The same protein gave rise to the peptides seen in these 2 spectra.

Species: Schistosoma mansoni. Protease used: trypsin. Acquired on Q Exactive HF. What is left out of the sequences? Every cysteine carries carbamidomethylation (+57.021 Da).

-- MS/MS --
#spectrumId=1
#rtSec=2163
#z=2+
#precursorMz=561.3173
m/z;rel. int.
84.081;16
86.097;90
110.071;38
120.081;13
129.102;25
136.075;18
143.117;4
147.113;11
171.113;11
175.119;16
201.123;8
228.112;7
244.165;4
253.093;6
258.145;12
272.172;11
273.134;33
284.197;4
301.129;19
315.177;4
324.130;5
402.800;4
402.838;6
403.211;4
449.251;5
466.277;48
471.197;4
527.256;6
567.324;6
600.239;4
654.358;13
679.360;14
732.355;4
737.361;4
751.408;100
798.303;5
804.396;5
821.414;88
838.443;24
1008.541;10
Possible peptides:
1) LGLSPSTPPPR	very strong
Annotated peaks: {"86.097": "imm(L/I)", "143.117": "a2", "171.113": "b2", "175.119": "y1", "201.123": "LS internal", "258.145": "GLS internal", "272.172": "y2", "284.197": "b3", "449.251": "y4-NH3", "466.277": "y4", "567.324": "y5", "654.358": "y6", "751.408": "y7", "821.414": "y8-NH3", "838.443": "y8", "1008.541": "y10"}
Probable co-eluting peptide: HDAFETDLNIHNEK, 3+, precursor 561.60. Ions: y1 147.113, b2 253.093, b3 324.130, b4 471.197, y4 527.256, b5 600.239

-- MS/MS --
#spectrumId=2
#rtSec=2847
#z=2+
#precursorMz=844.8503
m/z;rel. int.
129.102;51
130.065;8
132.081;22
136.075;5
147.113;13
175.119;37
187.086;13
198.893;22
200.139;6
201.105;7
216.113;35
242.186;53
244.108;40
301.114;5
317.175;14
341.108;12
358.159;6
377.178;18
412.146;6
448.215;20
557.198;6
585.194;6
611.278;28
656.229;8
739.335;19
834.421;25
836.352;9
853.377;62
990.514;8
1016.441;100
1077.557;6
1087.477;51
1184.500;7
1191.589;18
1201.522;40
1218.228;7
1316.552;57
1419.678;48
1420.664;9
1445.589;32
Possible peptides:
1) GWEDNAYNQYASDR	very strong
Annotated peaks: {"136.075": "imm(Y)", "175.119": "y1", "216.113": "a2", "244.108": "b2", "301.114": "DNA internal", "377.178": "y3", "448.215": "y4", "585.194": "b5-NH3", "611.278": "y5", "656.229": "b6-NH3", "739.335": "y6", "853.377": "y7", "1016.441": "y8", "1087.477": "y9", "1184.500": "y10-NH3", "1201.522": "y10", "1316.552": "y11", "1445.589": "y12"}

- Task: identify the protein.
  Polypeptide N-acetylgalactosaminyltransferase (A0A3Q0KBU6).

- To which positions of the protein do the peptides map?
  LGLSPSTPPPR (169-179), GWEDNAYNQYASDR (212-225).

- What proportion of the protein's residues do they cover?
  In residues: 25 of 697, or 4%.